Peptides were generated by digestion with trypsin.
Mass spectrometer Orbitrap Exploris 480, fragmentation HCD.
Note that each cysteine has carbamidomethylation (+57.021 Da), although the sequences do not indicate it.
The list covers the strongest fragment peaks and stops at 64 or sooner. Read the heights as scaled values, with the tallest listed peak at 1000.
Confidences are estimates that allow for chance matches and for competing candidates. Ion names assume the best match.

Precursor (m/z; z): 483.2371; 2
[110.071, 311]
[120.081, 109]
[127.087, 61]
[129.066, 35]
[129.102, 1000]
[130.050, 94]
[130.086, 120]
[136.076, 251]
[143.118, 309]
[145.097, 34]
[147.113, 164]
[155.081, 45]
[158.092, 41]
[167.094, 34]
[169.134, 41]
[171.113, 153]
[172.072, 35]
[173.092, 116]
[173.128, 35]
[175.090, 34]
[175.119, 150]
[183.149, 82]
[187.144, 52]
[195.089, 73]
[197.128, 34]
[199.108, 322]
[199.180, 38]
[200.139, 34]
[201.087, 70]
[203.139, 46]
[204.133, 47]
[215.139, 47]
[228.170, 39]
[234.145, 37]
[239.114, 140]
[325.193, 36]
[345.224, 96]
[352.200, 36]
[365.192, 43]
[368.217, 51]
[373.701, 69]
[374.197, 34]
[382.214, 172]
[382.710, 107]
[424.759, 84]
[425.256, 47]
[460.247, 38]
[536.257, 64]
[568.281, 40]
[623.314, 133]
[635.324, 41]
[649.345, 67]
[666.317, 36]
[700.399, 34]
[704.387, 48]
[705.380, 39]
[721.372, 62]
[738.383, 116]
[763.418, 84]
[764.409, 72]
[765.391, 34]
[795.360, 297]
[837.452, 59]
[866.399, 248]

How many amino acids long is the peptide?
A total of 9 residues.

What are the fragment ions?
175.119: y1 +R; 345.224: y3 +AV; 460.247: y4 +D; 623.314: y5 +Y; 795.360: y7 +GD; 866.399: y8 +A; 171.113: b2 +VA; 158.092: y1-NH3; 143.118: a2; 200.139: a3; 136.076: imm Y

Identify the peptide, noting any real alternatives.
VAGDYDAVR (confident)